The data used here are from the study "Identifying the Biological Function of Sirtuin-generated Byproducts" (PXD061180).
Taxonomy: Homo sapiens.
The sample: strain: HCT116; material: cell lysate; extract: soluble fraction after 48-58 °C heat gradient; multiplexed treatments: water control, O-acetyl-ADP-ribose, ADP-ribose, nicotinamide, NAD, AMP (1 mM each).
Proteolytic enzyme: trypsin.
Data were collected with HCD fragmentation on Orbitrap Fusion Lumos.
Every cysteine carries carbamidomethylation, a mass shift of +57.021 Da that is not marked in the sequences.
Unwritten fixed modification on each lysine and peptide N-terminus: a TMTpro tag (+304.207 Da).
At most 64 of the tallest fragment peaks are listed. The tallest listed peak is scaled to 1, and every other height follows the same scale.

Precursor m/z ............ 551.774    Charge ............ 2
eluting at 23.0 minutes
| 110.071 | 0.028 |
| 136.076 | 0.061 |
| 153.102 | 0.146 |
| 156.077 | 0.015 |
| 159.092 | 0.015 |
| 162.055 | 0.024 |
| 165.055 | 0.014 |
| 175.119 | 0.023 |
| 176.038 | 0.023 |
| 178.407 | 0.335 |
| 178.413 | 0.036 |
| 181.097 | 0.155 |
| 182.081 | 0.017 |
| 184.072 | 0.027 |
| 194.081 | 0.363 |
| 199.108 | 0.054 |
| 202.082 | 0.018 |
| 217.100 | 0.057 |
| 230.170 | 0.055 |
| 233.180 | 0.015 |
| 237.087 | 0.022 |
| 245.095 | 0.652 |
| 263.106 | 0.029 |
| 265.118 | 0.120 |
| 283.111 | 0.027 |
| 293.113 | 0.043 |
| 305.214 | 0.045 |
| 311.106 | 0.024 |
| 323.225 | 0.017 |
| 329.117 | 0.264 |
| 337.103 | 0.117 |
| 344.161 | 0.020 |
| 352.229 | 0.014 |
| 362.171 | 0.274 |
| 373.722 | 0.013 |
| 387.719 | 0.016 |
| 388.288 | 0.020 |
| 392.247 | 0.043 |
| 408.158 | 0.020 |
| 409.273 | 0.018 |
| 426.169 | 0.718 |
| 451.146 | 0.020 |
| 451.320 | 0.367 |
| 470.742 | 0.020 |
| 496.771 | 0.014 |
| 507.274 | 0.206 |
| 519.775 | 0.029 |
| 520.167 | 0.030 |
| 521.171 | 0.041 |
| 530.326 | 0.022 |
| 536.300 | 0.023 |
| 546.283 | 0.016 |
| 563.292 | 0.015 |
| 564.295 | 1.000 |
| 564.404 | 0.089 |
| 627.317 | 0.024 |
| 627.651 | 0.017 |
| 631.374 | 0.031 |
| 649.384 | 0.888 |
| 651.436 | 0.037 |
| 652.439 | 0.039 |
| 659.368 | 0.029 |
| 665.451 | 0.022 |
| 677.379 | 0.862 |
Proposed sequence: SDGIPM(ox)Y 99%
Modified residues: oxidation on M6
Elemental formula: C42[13C]7H76N8[15N]2O16S
Calculated mass: 1101.5337 Da
Cleavages seen: 6 of 6
Taxon: Homo sapiens
Neutral mass: 1101.533 Da
Stretches of unproven order: none
Peak labels: 564.295 = b3 | 649.384 = a4 | 677.379 = b4 | 426.169 = y3 | 245.095 = int(PM(ox)) | 362.171 = y3-CH4SO | 329.117 = y2 | 507.274 = b2 | 265.118 = y2-CH4SO | 136.076 = imm Y | 217.100 = int(PM(ox)-CO) | 305.214 = whole tag | 392.247 = b1 | 519.775 = p-CH4SO++ | 659.368 = b4-H2O | 311.106 = y2-H2O | 536.300 = a3 | 408.158 = y3-H2O | 182.081 = y1 | 546.283 = b3-H2O